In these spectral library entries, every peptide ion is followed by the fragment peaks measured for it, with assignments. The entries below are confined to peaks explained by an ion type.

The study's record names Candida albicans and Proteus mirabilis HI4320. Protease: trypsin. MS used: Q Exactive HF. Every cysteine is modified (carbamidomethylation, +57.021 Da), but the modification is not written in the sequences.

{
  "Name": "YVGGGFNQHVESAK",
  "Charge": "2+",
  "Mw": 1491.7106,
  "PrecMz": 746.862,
  "mz_values": [136.076,235.144,1230.585,670.352,147.113,305.182,120.081,129.102,434.225,263.139,533.294,130.086,218.150,912.455,416.214,615.796,781.377,348.165,237.134,1213.571,319.140,1173.559,1116.549,209.139,479.237,366.178,262.118,1212.573,200.139],
  "intensity_values": [100,75,17,16,14,13,13,13,11,9,9,9,7,7,5,5,4,4,4,3,3,3,2,2,2,2,2,2,2],
  "ion": ["imm(Y)","a2","y12","y6","y1","y3","imm(F)","y1-H2O","y4","b2","y5","y1-NH3","y2","y8","y4-H2O","y12 2+","y7-NH3","int(HVE-H2O)","int(HV)","y12-NH3","int(GFN)","y11","y10","int(HV-CO)","int(NQHV)","int(HVE)","int(FN)","y12-H2O","y2-H2O"]
}
Estimated confidence: 99%

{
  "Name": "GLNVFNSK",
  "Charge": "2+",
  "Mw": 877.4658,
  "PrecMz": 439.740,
  "mz_values": [143.118,234.145,186.124,495.255,348.188,120.081,129.102,171.112,147.113,214.118,262.118,331.161,130.086,361.187,285.156,478.231,216.135,708.365,691.341,594.325,202.083,349.149,228.134,330.177,247.144,477.247,219.149,200.138,268.129],
  "intensity_values": [100,27,26,24,22,22,19,17,12,11,11,10,9,7,7,7,6,6,6,6,5,4,4,4,3,3,3,2,2],
  "ion": ["a2","y2","int(NV-CO)","y4","y3","imm(F)","y1-H2O","b2","y1","int(NV)","int(FN)","y3-NH3","y1-NH3","int(NVF)","b3","y4-NH3","y2-H2O","y6","y6-NH3","y5","int(NS)","int(FNS)","int(LN)","y3-H2O","int(VF)","y4-H2O","int(VF-CO)","int(LN-CO)","b3-NH3"]
}
Estimated confidence: 99%